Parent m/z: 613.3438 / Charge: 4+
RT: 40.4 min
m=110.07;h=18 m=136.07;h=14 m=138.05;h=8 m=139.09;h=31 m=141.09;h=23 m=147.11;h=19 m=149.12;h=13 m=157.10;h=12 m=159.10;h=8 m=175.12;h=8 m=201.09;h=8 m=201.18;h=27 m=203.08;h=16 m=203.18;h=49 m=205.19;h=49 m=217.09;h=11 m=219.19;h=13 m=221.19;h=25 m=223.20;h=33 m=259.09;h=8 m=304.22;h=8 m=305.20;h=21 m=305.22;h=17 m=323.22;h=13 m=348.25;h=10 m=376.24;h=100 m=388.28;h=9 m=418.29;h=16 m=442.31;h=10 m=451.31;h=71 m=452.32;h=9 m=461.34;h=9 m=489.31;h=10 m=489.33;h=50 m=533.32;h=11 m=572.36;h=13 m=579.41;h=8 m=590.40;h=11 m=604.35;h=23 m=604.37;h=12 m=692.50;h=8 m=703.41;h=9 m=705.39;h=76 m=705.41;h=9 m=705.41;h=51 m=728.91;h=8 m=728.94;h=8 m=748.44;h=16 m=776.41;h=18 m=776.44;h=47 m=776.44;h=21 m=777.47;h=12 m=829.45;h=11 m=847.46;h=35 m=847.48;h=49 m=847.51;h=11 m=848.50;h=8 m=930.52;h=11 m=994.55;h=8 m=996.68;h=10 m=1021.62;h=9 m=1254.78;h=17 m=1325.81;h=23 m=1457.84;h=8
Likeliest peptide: [iTRAQ8plex]-AITDAAM[Oxidation]MAEELK[iTRAQ8plex]K[iTRAQ8plex] (75%); alternatively [iTRAQ8plex]-AITDAAMM[Oxidation]AEELK[iTRAQ8plex]K[iTRAQ8plex] (25%)
Too few site-determining ions to place the modification firmly.
Peak labels (top candidate): 348.25 (a1); 376.24 (b1); 442.31 (y2 2+); 451.31 (y1); 461.34 (a2); 489.33 (b2); 572.36 (b3-H2O); 705.41 (b4); 728.94 (y7 2+); 748.44 (a5); 776.44 (b5); 829.45 (y9-NH3 2+); 847.48 (b6); 930.52 (b7-CH4SO); 996.68 (y3); 1254.78 (y5); 1325.81 (y6)

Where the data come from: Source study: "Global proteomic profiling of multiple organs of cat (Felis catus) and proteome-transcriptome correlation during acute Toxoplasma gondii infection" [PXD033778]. Biological source: Felis catus. Enzyme used for proteolysis: trypsin. Acquisition was done on TripleTOF 5600.